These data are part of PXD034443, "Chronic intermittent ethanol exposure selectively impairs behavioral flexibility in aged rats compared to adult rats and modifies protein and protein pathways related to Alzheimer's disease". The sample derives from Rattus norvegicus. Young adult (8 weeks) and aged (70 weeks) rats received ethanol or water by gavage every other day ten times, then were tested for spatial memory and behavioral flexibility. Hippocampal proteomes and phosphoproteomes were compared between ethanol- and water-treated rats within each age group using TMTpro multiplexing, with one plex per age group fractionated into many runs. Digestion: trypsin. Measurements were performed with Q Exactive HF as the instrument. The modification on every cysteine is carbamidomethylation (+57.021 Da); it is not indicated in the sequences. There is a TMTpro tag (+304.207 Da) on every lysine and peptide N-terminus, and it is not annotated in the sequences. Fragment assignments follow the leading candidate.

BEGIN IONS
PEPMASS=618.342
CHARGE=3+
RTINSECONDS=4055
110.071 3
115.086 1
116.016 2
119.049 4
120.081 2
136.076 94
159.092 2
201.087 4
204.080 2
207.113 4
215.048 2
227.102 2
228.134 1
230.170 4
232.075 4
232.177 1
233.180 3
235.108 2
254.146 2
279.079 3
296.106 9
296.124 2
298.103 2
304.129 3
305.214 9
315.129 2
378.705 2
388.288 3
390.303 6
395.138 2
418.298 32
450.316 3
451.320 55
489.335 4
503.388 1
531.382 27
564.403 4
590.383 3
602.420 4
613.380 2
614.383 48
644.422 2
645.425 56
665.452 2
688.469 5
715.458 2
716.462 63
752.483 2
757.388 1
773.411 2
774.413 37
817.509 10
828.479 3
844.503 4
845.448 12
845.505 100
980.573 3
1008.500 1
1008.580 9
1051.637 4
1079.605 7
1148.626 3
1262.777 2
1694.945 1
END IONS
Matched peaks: 451.320 (y1 +K) | 614.383 (y2 +Y) | 774.413 (y3 +C) | 845.448 (y4 +A) | 418.298 (b1 +L) | 531.382 (b2 +I) | 645.425 (b3 +N) | 716.462 (b4 +A) | 845.505 (b5 +E) | 1079.605 (b7 +YA) | 757.388 (y3-NH3) | 828.479 (b5-NH3) | 390.303 (a1) | 503.388 (a2) | 688.469 (a4) | 817.509 (a5) | 201.087 (internal-AE) | 204.080 (internal-AC-CO) | 207.113 (internal-YA-CO) | 228.134 (internal-IN) | 232.075 (internal-AC) | 235.108 (internal-YA) | 315.129 (internal-NAE) | 395.138 (internal-YAC) | 136.076 (immonium Y) | 305.214 (cleaved tag)
Sequence: LINAEYACYK [confident, 99%]
Modifications: only the fixed ones
Formula: C72[13C]14H135N15[15N]4O23S
Explained intensity: 85%
Cleavages seen: 9 of 9
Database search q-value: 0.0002
Protein: Rap1 GTPase-activating protein (Rap1gap, A0A8I5ZN32)
Taxon: Rattus norvegicus
Residues the ladder does not order: none